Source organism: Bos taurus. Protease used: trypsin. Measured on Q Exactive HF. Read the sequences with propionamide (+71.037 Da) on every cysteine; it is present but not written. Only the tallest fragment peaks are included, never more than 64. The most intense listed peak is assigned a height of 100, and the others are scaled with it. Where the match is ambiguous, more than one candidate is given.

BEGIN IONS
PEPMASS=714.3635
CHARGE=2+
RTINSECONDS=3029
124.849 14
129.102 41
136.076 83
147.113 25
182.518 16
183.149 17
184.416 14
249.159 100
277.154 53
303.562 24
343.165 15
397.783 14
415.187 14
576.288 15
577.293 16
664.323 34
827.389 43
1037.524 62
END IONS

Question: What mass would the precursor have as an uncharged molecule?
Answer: In daltons, 1426.712, from (m/z − 1.00728) × 2.

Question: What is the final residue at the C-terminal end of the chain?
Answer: Lysine (K)

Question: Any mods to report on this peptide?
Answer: No, none.

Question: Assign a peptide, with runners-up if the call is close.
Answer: YLNPLYSSQSQK, probability 99%

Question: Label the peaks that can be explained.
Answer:
mz,ion
249.159,a2
136.076,imm Y
1037.524,y9
277.154,b2
827.389,y7
129.102,y1-H2O
664.323,y6
147.113,y1
577.293,y5
576.288,y10++

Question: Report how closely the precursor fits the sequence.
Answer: The calculated m/z is 714.3619, so the error is +2.2 ppm.

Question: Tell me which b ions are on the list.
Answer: b2.